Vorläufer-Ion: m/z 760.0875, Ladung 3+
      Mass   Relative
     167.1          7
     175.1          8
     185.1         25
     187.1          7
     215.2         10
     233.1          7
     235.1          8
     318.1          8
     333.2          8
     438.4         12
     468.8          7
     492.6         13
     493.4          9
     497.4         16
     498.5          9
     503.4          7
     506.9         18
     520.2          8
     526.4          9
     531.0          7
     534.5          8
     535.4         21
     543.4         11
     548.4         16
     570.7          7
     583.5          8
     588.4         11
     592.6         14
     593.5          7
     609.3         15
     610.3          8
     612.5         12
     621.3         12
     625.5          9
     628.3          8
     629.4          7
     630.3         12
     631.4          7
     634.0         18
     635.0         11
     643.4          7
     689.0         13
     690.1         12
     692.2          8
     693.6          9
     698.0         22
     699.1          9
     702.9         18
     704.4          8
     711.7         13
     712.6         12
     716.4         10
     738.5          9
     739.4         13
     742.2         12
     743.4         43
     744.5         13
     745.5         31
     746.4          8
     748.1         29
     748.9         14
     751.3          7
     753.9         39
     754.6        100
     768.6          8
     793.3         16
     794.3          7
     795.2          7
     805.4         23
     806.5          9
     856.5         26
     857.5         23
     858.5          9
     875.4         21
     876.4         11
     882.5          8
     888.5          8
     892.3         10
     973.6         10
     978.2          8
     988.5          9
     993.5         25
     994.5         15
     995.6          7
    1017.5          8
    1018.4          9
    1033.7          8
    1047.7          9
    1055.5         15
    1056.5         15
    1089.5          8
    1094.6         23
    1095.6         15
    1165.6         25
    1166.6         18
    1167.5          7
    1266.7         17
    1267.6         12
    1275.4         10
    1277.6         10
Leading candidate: R(+10.01)R(+10.01)PIMSNHTATHILNFALR(+10.01) [secure]
PTMs: a heavy SILAC label on R1, a heavy SILAC label on R2 and a heavy SILAC label on R19; Chemical formula: C80[13C]18H162N22[15N]12O25S; Backbone bonds with an ion: 12 of 18; Taxon: Homo sapiens; Stretches of unproven order: P3-I4, M5-N7, N15-L18
Labelled peaks: {"y1": 185.1, "b2": 333.2, "b7(2+)": 438.4, "y8(2+)": 497.4, "b4": 543.4, "y10(2+)": 583.5, "y5": 630.3, "y11(2+)": 634.0, "b11(2+)": 643.4, "y12(2+) or b12-H2O(2+)": 702.9, "y6": 743.4, "y6 M+1": 744.5, "parent-H2O(3+)": 753.9, "b13(2+)": 768.6, "y7": 856.5, "b7": 875.4, "b7 M+1": 876.4, "y17(2+)": 973.6, "y8": 993.5, "b18(2+) or y18-H2O(2+)": 1047.7, "y18(2+)": 1056.5, "y9": 1094.6, "y9 M+1": 1095.6, "y10": 1165.6, "y11": 1266.7, "y11 M+1": 1267.6}

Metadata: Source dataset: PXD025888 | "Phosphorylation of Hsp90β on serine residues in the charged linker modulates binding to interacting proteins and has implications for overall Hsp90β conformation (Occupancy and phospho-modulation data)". This sample is of Homo sapiens origin. Recorded on Orbitrap Fusion. Expect fragment mass errors of up to 0.5 m/z.